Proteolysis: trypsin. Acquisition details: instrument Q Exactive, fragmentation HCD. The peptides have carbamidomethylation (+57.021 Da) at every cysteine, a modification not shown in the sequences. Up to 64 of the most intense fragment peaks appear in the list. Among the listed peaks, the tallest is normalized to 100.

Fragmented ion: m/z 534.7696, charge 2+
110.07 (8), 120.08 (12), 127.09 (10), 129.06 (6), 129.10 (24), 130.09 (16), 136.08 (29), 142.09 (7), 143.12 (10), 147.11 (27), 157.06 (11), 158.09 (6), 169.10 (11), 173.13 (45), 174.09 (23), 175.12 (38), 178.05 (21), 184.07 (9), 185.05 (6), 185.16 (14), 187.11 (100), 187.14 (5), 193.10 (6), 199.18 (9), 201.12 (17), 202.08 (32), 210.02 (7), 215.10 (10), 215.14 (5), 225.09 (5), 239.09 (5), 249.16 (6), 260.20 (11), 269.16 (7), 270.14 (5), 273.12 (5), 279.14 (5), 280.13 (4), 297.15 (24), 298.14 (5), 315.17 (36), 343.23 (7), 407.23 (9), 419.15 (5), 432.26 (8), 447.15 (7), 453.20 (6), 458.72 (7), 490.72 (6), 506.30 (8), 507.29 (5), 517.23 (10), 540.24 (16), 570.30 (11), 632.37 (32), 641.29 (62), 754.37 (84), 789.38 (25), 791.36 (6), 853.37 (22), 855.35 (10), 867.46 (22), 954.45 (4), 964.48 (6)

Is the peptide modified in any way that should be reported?
Yes, modified as follows: deamidation on N8.

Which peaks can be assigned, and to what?
175.12: y_1 +R
540.24: y_4 +SYN(+0.98)
641.29: y_5 +T
754.37: y_6 +I
867.46: y_7 +I
202.08: b_2 +NS
315.17: b_3 +I
158.09: y_1-NH3
273.12: y_2-NH3
184.07: b_2-H2O
185.05: b_2-NH3
297.15: b_3-H2O
298.14: b_3-NH3
174.09: a_2
136.08: immonium Y

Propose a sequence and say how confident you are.
1. NSIITSYN(+0.98)R (0.99)